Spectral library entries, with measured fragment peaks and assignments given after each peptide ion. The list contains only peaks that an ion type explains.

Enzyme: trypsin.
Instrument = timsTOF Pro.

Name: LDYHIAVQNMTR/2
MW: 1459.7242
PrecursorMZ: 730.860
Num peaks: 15
416.151 8 DYH internal
501.242 34 a4
521.238 19 y4
529.238 50 b4
535.276 32 y9 2+
614.322 13 a5
616.807 27 y10 2+
617.305 37 y10 2+ iso1
642.320 39 b5
649.302 20 y5
674.323 17 y11 2+
713.354 10 b6
748.365 29 y6
819.404 100 y7
932.484 76 y8
Conf.: 99%